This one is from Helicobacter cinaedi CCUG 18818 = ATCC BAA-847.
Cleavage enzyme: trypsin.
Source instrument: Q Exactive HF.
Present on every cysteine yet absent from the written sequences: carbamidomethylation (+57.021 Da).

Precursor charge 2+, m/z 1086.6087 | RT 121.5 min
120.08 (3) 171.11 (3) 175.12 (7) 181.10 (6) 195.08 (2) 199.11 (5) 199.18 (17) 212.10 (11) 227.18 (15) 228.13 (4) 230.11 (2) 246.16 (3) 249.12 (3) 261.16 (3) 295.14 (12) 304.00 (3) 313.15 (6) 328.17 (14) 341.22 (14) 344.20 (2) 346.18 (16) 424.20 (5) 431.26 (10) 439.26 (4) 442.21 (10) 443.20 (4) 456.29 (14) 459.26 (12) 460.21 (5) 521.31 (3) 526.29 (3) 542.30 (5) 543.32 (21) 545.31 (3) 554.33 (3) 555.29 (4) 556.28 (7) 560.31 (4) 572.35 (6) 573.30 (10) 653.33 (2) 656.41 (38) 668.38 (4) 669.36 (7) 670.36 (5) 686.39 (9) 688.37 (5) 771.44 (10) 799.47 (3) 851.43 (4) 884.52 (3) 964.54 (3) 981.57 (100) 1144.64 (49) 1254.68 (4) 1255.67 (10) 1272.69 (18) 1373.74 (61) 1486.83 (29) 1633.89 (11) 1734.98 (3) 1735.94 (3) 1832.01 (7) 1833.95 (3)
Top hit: LINPTFITQYPIDISPLAR
Assignment confidence: 99%
Modifications: none
Monoisotopic mass: 2171.1990 Da
Precursor mass error: +1.8 ppm
Explained intensity: 85%
Cleavages seen: 15 of 18
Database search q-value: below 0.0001
Protein match: Lysine--tRNA ligase (lysS, A0AAI8MIZ1)
Protein positions: 379-397
Measured neutral mass: 2171.203 Da
Annotation: 175.12: y1, 246.16: y2, 456.29: y4, 543.32: y5, 656.41: y6, 771.44: y7, 884.52: y8, 981.57: y9, 1144.64: y10, 1272.69: y11, 1373.74: y12, 1486.83: y13, 1633.89: y14, 1832.01: y16, 227.18: b2, 341.22: b3, 686.39: b6, 799.47: b7, 439.26: y4-NH3, 526.29: y5-NH3, 964.54: y9-NH3, 1254.68: y11-H2O, 1255.67: y11-NH3, 521.31: b5-H2O, 668.38: b6-H2O, 669.36: b6-NH3, 199.18: a2, 171.11: internal-PT-CO, 181.10: internal-PT-H2O, 199.11: internal-PT, 212.10: internal-NP, 228.13: internal-IN, 230.11: internal-TQ, 249.12: internal-TF, 261.16: internal-FI, 295.14: internal-NPT-H2O, 313.15: internal-NPT, 328.17: internal-PTF-H2O, 346.18: internal-PTF, 459.26: internal-PTFI, 560.31: internal-PTFIT, 688.37: internal-PTFITQ, 120.08: immonium F